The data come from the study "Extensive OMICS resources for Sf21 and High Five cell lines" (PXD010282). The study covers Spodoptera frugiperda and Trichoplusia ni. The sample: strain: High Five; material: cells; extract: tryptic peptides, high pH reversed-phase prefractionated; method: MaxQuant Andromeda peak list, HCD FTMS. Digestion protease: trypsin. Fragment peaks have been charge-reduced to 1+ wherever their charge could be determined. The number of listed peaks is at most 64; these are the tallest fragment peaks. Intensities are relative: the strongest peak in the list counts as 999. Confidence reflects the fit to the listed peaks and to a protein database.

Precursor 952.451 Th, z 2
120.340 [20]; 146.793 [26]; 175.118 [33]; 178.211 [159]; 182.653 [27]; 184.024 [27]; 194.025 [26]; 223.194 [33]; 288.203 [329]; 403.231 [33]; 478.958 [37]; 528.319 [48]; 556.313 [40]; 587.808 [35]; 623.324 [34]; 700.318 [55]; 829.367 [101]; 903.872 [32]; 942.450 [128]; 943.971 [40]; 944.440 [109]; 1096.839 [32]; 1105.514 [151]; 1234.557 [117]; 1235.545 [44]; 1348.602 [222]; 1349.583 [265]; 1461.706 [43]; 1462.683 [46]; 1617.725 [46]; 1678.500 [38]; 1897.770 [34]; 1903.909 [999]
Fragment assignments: y1 +R at 175.118 | y2 +I at 288.203 | y3 +D at 403.231 | y5 +C[+57.0215]H at 700.318 | y6 +E at 829.367 | y7 +I at 942.450 | y8 +Y at 1105.514 | y9 +E at 1234.557 | y10 +N at 1348.602 | b5 at 556.313 | b8-H2O at 944.440 | a5 at 528.319 | prec at 1903.909
Call: KGQEINEYIEC[+57.0215]HDIR
Posterior probability: 0.99
Molecular formula: C80H126N24O28S
Cleavages seen: 9 of 14
Source protein: Prefoldin subunit 2 (LOC113505915, A0A7E5WVM7)
Protein positions: 103-117
Neutral mass: 1902.887 Da